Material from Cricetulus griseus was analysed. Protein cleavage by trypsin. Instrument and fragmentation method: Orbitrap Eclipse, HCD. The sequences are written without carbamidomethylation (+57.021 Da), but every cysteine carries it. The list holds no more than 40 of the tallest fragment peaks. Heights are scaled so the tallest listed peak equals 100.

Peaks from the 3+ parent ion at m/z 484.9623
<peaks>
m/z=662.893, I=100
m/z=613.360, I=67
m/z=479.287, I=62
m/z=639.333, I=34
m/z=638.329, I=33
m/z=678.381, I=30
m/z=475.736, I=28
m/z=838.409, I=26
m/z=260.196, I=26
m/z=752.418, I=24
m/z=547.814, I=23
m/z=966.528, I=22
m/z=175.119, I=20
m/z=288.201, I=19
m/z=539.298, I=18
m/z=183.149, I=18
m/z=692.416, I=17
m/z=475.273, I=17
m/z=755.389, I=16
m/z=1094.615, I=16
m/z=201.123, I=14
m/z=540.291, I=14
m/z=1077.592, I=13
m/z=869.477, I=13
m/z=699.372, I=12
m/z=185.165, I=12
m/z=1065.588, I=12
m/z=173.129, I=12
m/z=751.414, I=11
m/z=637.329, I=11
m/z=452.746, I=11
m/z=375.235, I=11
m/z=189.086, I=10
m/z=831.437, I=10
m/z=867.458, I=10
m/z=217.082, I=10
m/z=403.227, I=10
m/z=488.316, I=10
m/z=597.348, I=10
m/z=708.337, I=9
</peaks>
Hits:
- KVLRPEELEVLK (90%)
Molecular formula: C66H117N17O19
Precursor error: -4.2 ppm
Bond coverage: 4 of 11
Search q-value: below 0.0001
Order not fixed by the main ion series: L3-E9, L11-K12
Peak annotations:
mz,ion
260.196,y2
479.287,p-NH3+++
539.298,b9-NH3++
547.814,b9++
597.348,b10++
613.360,y10++
662.893,y11++
1077.592,b9-NH3
1094.615,b9